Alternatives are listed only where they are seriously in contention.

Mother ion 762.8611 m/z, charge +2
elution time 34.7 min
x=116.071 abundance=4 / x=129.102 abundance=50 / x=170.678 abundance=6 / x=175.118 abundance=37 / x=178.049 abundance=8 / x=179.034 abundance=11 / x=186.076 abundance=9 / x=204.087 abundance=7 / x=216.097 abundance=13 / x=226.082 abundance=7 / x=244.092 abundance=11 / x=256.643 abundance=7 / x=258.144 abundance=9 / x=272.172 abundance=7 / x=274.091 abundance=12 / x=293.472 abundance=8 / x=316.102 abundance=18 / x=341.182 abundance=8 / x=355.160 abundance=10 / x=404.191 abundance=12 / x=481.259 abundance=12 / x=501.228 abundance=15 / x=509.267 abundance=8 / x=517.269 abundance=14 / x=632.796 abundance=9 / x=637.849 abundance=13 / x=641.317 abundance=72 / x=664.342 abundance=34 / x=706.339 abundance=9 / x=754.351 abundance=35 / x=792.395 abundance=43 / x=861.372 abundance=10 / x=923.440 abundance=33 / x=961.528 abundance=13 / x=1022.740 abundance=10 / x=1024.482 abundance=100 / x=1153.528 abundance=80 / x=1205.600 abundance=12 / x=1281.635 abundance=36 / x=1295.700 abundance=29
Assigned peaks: 1024.48 y8; 1153.53 y9; 641.32 y10++; 792.40 y6; 175.12 y1; 1281.64 y10; 754.35 prec-NH3++; 664.34 y5; 923.44 y7; 501.23 b4; 517.27 y4; 216.10 a2; 404.19 y3; 244.09 b2; 355.16 b3-NH3; 861.37 b7; 632.80 y10-NH3++; 258.14 internal EK; 226.08 b2-H2O
Sequence: NEKETMQFLNDR
How sure: almost certain
Modified residues: none
Elemental formula: C63H101N19O23S
Theoretical neutral mass: 1523.7038 Da
Error: +2.5 ppm
Cleavages seen: 9 of 11
Neutral mass: 1523.708 Da
Residues the ladder does not order: N1-E2, N10-D11

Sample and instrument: The biological material was derived from Homo sapiens. Precursors were fragmented using HCD.